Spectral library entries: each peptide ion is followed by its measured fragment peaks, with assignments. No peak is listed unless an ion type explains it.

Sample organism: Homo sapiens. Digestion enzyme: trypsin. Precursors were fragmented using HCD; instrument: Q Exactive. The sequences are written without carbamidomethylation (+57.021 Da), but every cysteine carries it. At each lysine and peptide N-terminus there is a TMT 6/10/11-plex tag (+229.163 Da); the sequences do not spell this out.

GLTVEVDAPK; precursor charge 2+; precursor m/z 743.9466
173.128 17 internal TV-CO
201.124 28 internal TV
230.170 999 whole tag
259.196 32 a1
287.192 267 b1
372.280 328 a2
376.275 437 y1
400.275 292 b2
473.328 889 y2
483.311 81 b3-H2O
501.323 431 b3
526.354 34 y3-H2O
544.365 695 y3
572.397 102 a4
600.392 225 b4
659.391 163 y4
701.440 135 a5
729.435 446 b5
758.459 77 y5
828.501 160 b6
887.504 115 y6
943.529 847 b7
986.574 44 y7
1014.568 233 b8
1087.624 94 y8
Probability correct: 0.99

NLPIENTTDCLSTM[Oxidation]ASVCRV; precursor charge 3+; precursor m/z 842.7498
133.043 57 imm C(cam)
188.103 33 internal NT-CO
216.098 23 internal NT
226.082 49 internal EN-H2O
230.170 159 whole tag
244.093 47 internal EN
246.126 36 internal CL-CO
274.122 23 internal CL
276.064 52 internal DC
344.214 349 b1
361.153 29 internal CLS
377.112 29 internal TDC
429.303 209 a2
457.297 999 b2
533.287 129 y4
554.351 122 b3
620.313 39 y5
639.441 141 a4
667.435 654 b4
691.356 58 y6
774.393 46 y7-CH4SO
796.476 577 b5
875.438 152 y8-CH4SO
910.518 244 b6
962.474 395 y9-CH4SO
993.562 38 b7-H2O
1075.556 102 y10-CH4SO
1227.641 100 b9
1235.588 160 y11-CH4SO
1350.616 94 y12-CH4SO
1451.665 47 y13-CH4SO
Probability correct: 0.90